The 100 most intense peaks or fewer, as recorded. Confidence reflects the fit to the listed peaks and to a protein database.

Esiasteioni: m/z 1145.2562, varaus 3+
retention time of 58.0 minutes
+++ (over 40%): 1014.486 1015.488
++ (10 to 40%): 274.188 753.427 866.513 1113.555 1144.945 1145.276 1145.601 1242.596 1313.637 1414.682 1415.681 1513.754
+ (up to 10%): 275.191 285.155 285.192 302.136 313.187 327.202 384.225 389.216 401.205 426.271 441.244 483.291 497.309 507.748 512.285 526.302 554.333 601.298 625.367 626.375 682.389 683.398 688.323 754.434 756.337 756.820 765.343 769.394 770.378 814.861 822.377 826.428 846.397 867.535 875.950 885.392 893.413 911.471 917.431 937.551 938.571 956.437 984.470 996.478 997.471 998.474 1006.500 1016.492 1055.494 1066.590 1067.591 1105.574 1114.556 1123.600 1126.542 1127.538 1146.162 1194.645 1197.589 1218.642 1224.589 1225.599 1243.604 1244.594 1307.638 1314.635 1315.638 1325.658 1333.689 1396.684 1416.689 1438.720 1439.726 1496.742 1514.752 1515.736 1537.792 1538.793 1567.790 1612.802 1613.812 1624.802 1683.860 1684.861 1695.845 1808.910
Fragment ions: 274.19 [y2]; 389.22 [y3]; 601.30 [y5]; 688.32 [y6]; 846.40 [y8]; 917.43 [y9]; 1014.49 [y10]; 507.75 [y10 2+]; 1113.56 [y11]; 1242.60 [y12]; 1313.64 [y13]; 1414.68 [y14]; 1513.75 [y15]; 1612.80 [y16]; 1683.86 [y17]; 313.19 [b4]; 426.27 [b5]; 497.31 [b6]; 554.33 [b7]; 625.37 [b8]; 682.39 [b9]; 753.43 [b10]; 866.51 [b11]; 937.55 [b12]; 1066.59 [b13]; 1123.60 [b14]; 1194.65 [b15]; 1438.72 [b17]; 1537.79 [b18]; 996.48 [y10-H2O]; 1224.59 [y12-H2O]; 1396.68 [y14-H2O]; 1496.74 [y15-NH3]; 911.47 [y19-H2O 2+]; 285.19 [a4]; 285.16 [int. GGVA]; 302.14 [int. TAE]; 327.20 [int. GVAV]; 401.21 [int. VTAE]; 275.19 [y2 M+1]; 626.38 [b8 M+1]; 683.40 [b9 M+1]; 754.43 [b10 M+1]; 1015.49 [y10 M+1]; 1016.49 [y10 M+2]; 1067.59 [b13 M+1]; 1114.56 [y11 M+1]; 1225.60 [y12-H2O M+1]; 1243.60 [y12 M+1]; 1314.64 [y13 M+1]; 1315.64 [y13 M+2]; 1415.68 [y14 M+1]; 1416.69 [y14 M+2]; 1439.73 [b17 M+1]; 1514.75 [y15 M+1]; 1538.79 [b18 M+1]; 1613.81 [y16 M+1]; 1684.86 [y17 M+1]
Proposed peptide: AAAVLAGAGALAEGAEDVGGVAVVTAEVPAGTSPDDVR
Match confidence: secure, 99%
PTMs: none
Chemical formula: C146H241N41O54
Cleavages seen: 28 of 37
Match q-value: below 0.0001
Protein match: Alanine--tRNA ligase (alaS, Q0RF65)
Protein positions: 753-790

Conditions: The biological material was derived from Frankia alni ACN14a. Conditions of this sample: strain: ACN14a. The digesting enzyme was trypsin. Instrument of acquisition: Q Exactive.